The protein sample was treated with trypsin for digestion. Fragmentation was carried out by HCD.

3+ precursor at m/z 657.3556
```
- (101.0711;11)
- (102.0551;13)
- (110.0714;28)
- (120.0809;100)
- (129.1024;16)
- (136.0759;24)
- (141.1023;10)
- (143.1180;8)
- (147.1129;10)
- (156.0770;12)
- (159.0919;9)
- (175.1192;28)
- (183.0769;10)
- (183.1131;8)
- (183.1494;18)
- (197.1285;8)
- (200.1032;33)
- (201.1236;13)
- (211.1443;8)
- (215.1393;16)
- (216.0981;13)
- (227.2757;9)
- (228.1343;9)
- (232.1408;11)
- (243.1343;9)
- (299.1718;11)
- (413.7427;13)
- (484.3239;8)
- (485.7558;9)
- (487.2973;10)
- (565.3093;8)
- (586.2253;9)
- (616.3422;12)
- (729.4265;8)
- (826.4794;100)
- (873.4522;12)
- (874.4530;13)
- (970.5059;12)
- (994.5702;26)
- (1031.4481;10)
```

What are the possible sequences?
AQVFTDSLNPAPLEALAGR, probability 90%

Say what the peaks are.
101.0711 immonium Q | 102.0551 immonium E | 120.0809 immonium F | 175.1192 y(1) | 183.0769 b(2)-17 | 183.1131 int SL-18 | 183.1494 int PL-28 | 200.1032 b(2) | 201.1236 int SL | 211.1443 int PL | 215.1393 int LE-28 | 228.1343 int QV | 232.1408 y(2) | 243.1343 int LE | 299.1718 b(3) | 413.7427 y(8)^2 | 487.2973 y(5) | 616.3422 y(6) | 729.4265 y(7) | 826.4794 y(8) | 994.5702 y(10)

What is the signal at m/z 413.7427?
m/z 413.7427 corresponds to y(8)^2, i.e. the last 8 residues (PLEALAGR), charge 2+.

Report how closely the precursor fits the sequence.
The theoretical value, m/z 657.3496, yields a relative error of +9.2 ppm.

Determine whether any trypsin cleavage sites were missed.
No missed sites.

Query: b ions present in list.
b2 and b3.